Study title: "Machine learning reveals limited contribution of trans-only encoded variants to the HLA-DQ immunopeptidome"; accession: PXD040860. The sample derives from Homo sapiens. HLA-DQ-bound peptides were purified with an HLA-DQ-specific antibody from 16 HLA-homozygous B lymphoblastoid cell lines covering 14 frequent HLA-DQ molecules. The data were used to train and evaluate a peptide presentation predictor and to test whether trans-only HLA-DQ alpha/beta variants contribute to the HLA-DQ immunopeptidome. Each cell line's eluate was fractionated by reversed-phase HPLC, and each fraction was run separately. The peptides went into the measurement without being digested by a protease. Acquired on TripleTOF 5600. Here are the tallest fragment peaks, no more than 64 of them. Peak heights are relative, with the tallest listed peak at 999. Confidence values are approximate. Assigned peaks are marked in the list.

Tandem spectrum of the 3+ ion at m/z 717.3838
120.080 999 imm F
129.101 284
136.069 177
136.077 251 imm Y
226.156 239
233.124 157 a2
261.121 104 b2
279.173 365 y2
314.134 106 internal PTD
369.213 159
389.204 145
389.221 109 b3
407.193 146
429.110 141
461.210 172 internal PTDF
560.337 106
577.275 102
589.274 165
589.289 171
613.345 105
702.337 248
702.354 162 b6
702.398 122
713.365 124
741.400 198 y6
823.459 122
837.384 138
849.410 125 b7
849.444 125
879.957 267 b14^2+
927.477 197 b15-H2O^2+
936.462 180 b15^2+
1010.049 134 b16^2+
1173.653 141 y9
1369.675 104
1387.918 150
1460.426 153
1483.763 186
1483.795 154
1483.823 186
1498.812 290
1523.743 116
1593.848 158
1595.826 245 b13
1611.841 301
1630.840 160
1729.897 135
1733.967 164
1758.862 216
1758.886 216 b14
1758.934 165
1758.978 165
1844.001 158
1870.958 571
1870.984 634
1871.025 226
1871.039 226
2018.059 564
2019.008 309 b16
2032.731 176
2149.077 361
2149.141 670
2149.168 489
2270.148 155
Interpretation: YPKPTDFKLYRDAYLFL, very strong, 99%
Modifications: none
Theoretical neutral mass: 2149.1248 Da
Precursor error: +2.2 ppm
Cleavages seen: 10 of 16
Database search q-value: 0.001
Protein match: Polyamine-transporting ATPase 13A3 (ATP13A3, Q9H7F0)
Protein's organism: Homo sapiens